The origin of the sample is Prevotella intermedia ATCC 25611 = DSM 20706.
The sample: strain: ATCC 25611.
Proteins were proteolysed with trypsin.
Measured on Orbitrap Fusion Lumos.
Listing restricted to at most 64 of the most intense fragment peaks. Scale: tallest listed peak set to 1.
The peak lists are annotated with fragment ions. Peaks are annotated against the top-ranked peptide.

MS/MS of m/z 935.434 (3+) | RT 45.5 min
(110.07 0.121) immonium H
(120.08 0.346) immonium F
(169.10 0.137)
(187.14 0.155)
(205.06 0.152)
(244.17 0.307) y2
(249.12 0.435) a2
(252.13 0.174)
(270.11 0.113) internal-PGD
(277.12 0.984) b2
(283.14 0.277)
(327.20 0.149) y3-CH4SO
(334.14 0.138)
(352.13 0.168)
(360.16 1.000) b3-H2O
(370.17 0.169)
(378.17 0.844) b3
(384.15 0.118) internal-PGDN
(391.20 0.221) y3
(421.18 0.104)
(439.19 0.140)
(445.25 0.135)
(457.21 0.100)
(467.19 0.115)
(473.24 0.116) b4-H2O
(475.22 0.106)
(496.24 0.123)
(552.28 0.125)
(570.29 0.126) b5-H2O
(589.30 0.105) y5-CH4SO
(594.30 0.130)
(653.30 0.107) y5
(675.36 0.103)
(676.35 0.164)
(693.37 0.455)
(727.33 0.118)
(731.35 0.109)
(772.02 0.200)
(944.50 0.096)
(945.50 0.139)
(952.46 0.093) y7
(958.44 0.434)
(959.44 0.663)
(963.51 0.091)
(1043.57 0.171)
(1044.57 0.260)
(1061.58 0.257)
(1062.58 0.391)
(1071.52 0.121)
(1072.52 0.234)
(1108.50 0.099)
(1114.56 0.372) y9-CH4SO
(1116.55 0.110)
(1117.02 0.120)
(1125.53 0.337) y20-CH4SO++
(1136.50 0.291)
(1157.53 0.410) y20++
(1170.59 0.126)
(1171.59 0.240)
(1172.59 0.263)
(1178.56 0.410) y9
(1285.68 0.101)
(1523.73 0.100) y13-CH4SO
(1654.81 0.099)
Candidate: FETLPGDNTLEGSQHPEWLFDM(ox)PK
Confidence: high
Other contenders: none in contention
Formula: C126H182N30O41S | Matched intensity: 46% | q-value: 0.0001 | Precursor neutral mass: 2803.280 Da | Stretches of unproven order: F1-E2, P5-H15, P16-E17, W18-L19, F20-D21, P23-K24
Another precursor seems to contribute: QLHSQVPATVPANSSIVLPMSFYADK, charge 3, m/z 934.15; its peaks: 496.24 [y4], 594.30 [b5], 693.37 [b6], 958.44 [y8], 1061.58 [b10], 1071.52 [y9], 1170.59 [y10]